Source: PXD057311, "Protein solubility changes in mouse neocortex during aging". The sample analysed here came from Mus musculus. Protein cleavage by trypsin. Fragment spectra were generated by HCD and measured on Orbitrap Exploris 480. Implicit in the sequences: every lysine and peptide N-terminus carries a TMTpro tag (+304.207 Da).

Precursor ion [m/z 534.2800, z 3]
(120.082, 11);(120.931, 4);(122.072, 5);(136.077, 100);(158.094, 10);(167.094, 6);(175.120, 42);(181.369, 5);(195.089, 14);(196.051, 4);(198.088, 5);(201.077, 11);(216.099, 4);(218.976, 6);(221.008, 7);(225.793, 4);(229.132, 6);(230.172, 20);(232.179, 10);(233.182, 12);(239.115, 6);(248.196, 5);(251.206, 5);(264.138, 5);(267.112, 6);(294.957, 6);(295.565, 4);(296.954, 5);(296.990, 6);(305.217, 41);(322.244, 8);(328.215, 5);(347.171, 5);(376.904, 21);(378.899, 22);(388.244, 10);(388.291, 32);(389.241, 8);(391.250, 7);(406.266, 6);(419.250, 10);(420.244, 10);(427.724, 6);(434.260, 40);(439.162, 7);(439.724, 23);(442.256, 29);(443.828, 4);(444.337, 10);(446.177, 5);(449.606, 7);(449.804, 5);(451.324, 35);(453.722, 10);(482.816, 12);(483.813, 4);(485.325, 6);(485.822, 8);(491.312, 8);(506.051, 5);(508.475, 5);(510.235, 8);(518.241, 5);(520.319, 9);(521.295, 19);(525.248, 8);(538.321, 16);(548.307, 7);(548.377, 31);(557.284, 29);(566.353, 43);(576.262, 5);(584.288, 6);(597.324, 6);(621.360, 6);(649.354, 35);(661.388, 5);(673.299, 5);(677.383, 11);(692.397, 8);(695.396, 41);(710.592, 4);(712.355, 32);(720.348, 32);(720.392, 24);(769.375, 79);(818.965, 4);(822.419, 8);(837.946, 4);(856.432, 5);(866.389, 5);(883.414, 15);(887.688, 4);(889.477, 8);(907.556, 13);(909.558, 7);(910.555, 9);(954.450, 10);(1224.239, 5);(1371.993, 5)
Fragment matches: 451.324: y(1), 566.353: y(2), 695.396: y(3), 889.477: y(5), 584.288: y(7)++, 434.260: b(1), 597.324: b(2), 712.355: b(3), 769.375: b(4), 453.722: b(5)++, 518.241: b(6)++, 677.383: y(3)-H2O, 406.266: a(1), 439.162: internal DGHE, 136.077: immonium Y, 305.217: whole tag
Suggested sequence: EYDGHEDK, 99%
Elemental formula: C57[13C]14H107N13[15N]4O24 | Theoretical neutral mass: 1599.8026 Da | Precursor mass error: +9.7 ppm | Matched intensity: 35% | Bond coverage: 7 of 7 | From protein: Angiomotin-like protein 1 (Amotl1, Q9D4H4) | Protein positions: 544-551